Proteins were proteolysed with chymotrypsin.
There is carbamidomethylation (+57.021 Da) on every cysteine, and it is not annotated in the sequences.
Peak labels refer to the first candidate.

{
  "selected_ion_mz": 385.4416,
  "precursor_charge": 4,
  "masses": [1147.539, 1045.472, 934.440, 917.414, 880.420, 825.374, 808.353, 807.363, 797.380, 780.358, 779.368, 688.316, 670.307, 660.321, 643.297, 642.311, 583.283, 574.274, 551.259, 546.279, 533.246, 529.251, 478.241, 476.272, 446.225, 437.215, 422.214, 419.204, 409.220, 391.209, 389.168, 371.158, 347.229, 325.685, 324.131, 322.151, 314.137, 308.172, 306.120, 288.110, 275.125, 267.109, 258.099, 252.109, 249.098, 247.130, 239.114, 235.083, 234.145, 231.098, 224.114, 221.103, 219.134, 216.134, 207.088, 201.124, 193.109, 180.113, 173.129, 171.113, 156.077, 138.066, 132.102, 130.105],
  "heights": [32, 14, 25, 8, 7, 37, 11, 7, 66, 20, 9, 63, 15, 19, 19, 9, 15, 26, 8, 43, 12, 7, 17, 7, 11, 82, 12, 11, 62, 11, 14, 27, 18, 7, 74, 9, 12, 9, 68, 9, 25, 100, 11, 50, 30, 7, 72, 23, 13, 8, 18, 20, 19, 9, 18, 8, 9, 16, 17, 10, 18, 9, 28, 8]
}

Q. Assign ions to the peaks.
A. y1 at 132.10; int(GL) at 171.11; y2-H2O at 201.12; int(KS) at 216.13; y2 at 219.13; int(HN-CO) at 224.11; int(TE) at 231.10; a2 at 239.11; int(HH-CO) at 247.13; b2-H2O at 249.10; int(HN) at 252.11; b2 at 267.11; int(HH) at 275.13; b3-H2O at 306.12; int(GLH) at 308.17; b3 at 324.13; y3 at 347.23; int(HNH) at 389.17; a4 at 409.22; b4-H2O at 419.20; int(GLHN) at 422.21; b4 at 437.22; int(TEKS) at 446.23; y4 at 476.27; a5 at 546.28; b5 at 574.27; a6 at 660.32; b6-H2O at 670.31; b6 at 688.32; a7 at 797.38; b7-H2O at 807.36; b7-NH3 at 808.35; b7 at 825.37; b9-H2O at 1045.47

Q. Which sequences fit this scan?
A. HEGLHNHHTEKSL
Estimated probability: 99%

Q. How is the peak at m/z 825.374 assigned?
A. m/z 825.374 = b7; the first 7 residues (HEGLHNH), charge 1+.

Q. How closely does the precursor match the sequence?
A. The theoretical value, m/z 385.4419, yields a relative error of -0.8 ppm.

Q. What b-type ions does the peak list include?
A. b2, b3, b4, b5, b6 and b7.